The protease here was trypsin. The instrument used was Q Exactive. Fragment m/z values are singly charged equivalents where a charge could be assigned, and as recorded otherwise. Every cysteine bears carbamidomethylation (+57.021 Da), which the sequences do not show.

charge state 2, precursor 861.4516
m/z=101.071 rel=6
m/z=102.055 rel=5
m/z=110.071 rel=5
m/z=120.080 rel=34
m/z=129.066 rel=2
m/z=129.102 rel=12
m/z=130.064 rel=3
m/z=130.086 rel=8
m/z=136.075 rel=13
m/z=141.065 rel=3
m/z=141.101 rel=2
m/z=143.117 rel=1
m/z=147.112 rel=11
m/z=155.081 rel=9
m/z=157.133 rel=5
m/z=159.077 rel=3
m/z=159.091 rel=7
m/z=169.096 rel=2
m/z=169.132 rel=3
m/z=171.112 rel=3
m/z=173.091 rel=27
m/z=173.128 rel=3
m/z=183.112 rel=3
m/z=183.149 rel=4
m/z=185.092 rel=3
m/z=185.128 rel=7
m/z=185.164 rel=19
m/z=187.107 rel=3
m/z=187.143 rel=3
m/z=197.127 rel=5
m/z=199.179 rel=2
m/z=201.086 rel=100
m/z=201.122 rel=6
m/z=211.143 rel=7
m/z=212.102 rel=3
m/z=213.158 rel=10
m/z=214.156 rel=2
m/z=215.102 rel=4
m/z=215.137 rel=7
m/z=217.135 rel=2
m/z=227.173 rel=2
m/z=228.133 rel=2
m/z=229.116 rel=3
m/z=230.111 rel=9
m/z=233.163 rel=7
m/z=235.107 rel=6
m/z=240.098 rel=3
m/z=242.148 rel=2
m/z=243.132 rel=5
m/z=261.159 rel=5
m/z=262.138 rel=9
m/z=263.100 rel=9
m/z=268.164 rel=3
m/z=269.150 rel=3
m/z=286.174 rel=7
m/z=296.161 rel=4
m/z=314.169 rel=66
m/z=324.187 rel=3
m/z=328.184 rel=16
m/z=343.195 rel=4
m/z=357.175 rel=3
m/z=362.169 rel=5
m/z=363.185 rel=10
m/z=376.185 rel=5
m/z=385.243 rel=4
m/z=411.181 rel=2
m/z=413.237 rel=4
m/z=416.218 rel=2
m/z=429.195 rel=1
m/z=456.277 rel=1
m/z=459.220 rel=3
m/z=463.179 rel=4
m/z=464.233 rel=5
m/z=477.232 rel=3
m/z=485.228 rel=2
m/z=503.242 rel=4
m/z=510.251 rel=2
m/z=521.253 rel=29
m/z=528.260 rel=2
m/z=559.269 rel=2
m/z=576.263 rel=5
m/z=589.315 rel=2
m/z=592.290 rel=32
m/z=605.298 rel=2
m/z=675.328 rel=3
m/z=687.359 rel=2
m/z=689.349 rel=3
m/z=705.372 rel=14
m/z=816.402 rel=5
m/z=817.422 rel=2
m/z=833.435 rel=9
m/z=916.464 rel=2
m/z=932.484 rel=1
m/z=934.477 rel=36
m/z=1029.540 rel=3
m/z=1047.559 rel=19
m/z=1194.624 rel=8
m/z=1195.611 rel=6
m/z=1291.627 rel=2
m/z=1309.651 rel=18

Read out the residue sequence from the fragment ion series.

Precursor (2+) at m/z 861.4516: neutral mass 1720.889 Da.

y series, C-terminal end first, starting from the mass of water plus a proton (19.018):
y1 147.112: +128.094 = K
y2 262.138: +115.026 = D
y3 363.185: +101.047 = T
y4 464.233: +101.048 = T
y5 521.253: +57.020 = G
y6 592.290: +71.037 = A
y7 705.372: +113.082 = L/I
y8 833.435: +128.063 = Q
y9 934.477: +101.042 = T
y10 1047.559: +113.082 = L/I
y11 1194.624: +147.065 = F
y12 1309.651: +115.027 = D
The whole peptide (MH+) lies 412.24 above the last y ion, matching a stretch that the mass alone does not identify

We read the b series from the N-terminus, starting from a proton (1.007):
b2 201.086: +200.079 = a gap (could be A + E, in either order)
b3 314.169: +113.083 = L/I
b4 413.237: +99.068 = V
b5 528.260: +115.023 = D
b6 675.328: +147.068 = F

The steps fix [200.079]LVDFLTQLAGTTDK, where a mass stands for residues that they leave open. Mass does not tell L from I, so L stands for either.

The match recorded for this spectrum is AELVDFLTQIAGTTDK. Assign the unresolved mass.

AE weighs 200.080, for the gap of 200.079.
Total: 1720.888 Da calculated, 1720.889 Da from the precursor.

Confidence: 99%
Annotation:
147.112  y1
262.138  y2
363.185  y3
464.233  y4
521.253  y5
592.290  y6
705.372  y7
833.435  y8
934.477  y9
1047.559  y10
1194.624  y11
1309.651  y12
201.086  b2
314.169  b3
413.237  b4
528.260  b5
675.328  b6
129.102  y1-H2O
130.086  y1-NH3
503.242  y5-H2O
687.359  y7-H2O
816.402  y8-NH3
916.464  y9-H2O
1029.540  y10-H2O
817.422  y15-NH3^2
296.161  b3-H2O
510.251  b5-H2O
173.091  a2
286.174  a3
385.243  a4
129.066  int. AG
141.065  int. GT-H2O
157.133  int. IA-CO
159.077  int. GT
185.128  int. IA
185.164  int. LV-CO
187.107  int. VD-CO
187.143  int. LT-CO
197.127  int. LT-H2O
212.102  int. TQ-H2O
213.158  int. LV
214.156  int. QI-CO
215.102  int. VD
215.137  int. LT
230.111  int. TQ
233.163  int. FL-CO
235.107  int. DF-CO
242.148  int. QI
243.132  int. EL
261.159  int. FL
263.100  int. DF
328.184  int. LVD
343.195  int. LTQ
362.169  int. VDF
376.185  int. DFL
456.277  int. LTQI
477.232  int. DFLT
101.071  Imm-Q
102.055  Imm-E
120.080  Imm-F